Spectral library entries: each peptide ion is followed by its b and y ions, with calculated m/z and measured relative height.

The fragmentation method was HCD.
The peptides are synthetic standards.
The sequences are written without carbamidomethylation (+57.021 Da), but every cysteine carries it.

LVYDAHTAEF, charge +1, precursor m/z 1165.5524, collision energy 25
1052.468,2% [y9] | 1000.473,100% [b9] | 953.400,21% [y8] |
871.431,57% [b8] | 800.394,84% [b7] | 790.337,10% [y7] |
699.346,71% [b6] | 675.310,29% [y6] | 604.273,53% [y5] |
562.287,7% [b5] | 491.250,4% [b4] | 467.214,2% [y4] |
213.160,3% [b2]

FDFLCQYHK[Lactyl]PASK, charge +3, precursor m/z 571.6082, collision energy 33
1030.532,17% [y8] | 902.473,25% [y7] | 739.410,36% [y6] |
602.351,39% [y5] | 451.740,4% [y7++] | 410.171,8% [b3] |
402.235,100% [y4] | 370.208,5% [y6++] | 305.182,18% [y3] |
263.103,80% [b2] | 234.145,36% [y2] | 147.113,26% [y1]

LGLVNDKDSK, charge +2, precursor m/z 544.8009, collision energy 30
975.511,38% [y9] | 918.489,17% [y8] | 855.457,50% [b8] |
805.405,98% [y7] | 706.337,100% [y6] | 592.294,20% [y5] |
488.259,71% [y9++] | 477.267,18% [y4] | 459.748,38% [y8++] |
403.206,25% [y7++] | 383.265,7% [b4] | 284.197,63% [b3] |
234.145,99% [y2] | 171.113,28% [b2] | 147.113,89% [y1]

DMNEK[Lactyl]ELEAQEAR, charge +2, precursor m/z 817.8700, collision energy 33
1388.665,14% [y11] | 1274.622,22% [y10] | 1145.580,63% [y9] |
945.464,100% [y8] | 819.319,4% [b6] | 816.421,75% [y7] |
703.337,65% [y6] | 690.276,6% [b5] | 574.294,52% [y5] |
503.257,20% [y4] | 490.160,15% [b4] | 375.199,16% [y3] |
361.118,18% [b3] | 247.075,20% [b2] | 246.156,27% [y2] |
175.119,29% [y1]

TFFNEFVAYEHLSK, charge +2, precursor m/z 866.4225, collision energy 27
1585.732,2% [b13] | 1498.700,3% [b12] | 1483.722,33% [y12] |
1385.616,5% [b11] | 1336.653,42% [y11] | 1248.557,2% [b10] |
1222.610,31% [y10] | 1119.515,2% [b9] | 1093.568,69% [y9] |
956.451,6% [b8] | 946.499,63% [y8] | 885.414,5% [b7] |
847.431,100% [y7] | 815.899,5% [y13++] | 786.346,8% [b6] |
776.394,39% [y6] | 742.364,47% [y12++] | 693.312,2% [b11++] |
668.830,10% [y11++] | 639.277,22% [b5] | 613.330,20% [y5] |
611.809,2% [y10++] | 510.235,11% [b4] | 484.288,28% [y4] |
473.753,1% [y8++] | 396.192,15% [b3] | 347.229,11% [y3] |
249.123,72% [b2] | 234.145,18% [y2] | 147.113,6% [y1]

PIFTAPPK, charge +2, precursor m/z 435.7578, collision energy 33
773.456,7% [y7] | 660.372,21% [y6] | 530.297,8% [b5] |
513.303,6% [y5] | 412.255,13% [y4] | 341.218,100% [y3] |
244.166,30% [y2] | 211.144,12% [b2] | 147.113,43% [y1]

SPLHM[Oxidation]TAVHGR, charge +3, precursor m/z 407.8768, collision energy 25
853.424,6% [b8] | 787.388,13% [y7] | 754.355,15% [b7] |
683.318,7% [b6] | 640.353,18% [y6] | 582.270,2% [b5] |
567.795,16% [y10++] | 539.305,11% [y5] | 524.256,4% [b10++] |
519.269,51% [y9++] | 468.268,48% [y4] | 462.727,100% [y8++] |
435.235,5% [b4] | 427.215,1% [b8++] | 394.198,16% [y7++] |
377.681,16% [b7++] | 369.199,74% [y3] | 342.163,9% [b6++] |
320.680,4% [y6++] | 298.176,7% [b3] | 291.639,2% [b5++] |
270.156,4% [y5++] | 234.638,14% [y4++] | 232.140,19% [y2] |
185.103,35% [y3++] | 185.092,26% [b2] | 175.119,5% [y1]

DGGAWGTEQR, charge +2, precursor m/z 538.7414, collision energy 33
961.449,1% [y9] | 904.427,4% [y8] | 847.406,8% [y7] |
776.369,79% [y6] | 590.289,100% [y5] | 544.215,1% [b6] |
533.268,12% [y4] | 487.194,4% [b5] | 481.228,1% [y9++] |
432.220,6% [y3] | 388.688,3% [y6++] | 303.178,18% [y2] |
301.114,19% [b4] | 230.077,72% [b3] | 175.119,12% [y1] |
173.056,17% [b2]

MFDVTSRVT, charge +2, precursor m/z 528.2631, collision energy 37
924.479,38% [y8] | 777.410,100% [y7] | 662.383,52% [y6] |
563.315,52% [y5] | 462.267,16% [y4] | 394.143,23% [b3] |
279.116,17% [b2] | 120.066,8% [y1]

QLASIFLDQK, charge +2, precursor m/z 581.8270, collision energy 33
1034.588,7% [y9] | 921.504,83% [y8] | 850.467,47% [y7] |
763.435,32% [y6] | 650.351,100% [y5] | 503.282,40% [y4] |
390.198,44% [y3] | 313.187,14% [b3] | 275.171,51% [y2] |
242.150,20% [b2] | 147.113,22% [y1]

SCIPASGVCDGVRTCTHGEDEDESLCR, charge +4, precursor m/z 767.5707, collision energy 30
1305.534,3% [y23++] | 1270.016,7% [y22++] | 1226.500,3% [y21++] |
1209.469,4% [y10] | 1148.455,7% [y19++] | 1068.439,3% [y18++] |
1023.405,4% [y8] | 1010.926,9% [y17++] | 940.738,6% [y25+++] |
908.378,3% [y7] | 903.043,100% [y24+++] | 870.692,9% [y23+++] |
847.013,13% [y22+++] | 818.002,3% [y21+++] | 779.335,3% [y6] |
674.286,3% [y17+++] | 673.768,3% [y11++] | 664.308,4% [y5] |
535.266,3% [y4] | 361.154,10% [b3] | 248.070,62% [b2] |
175.119,3% [y1]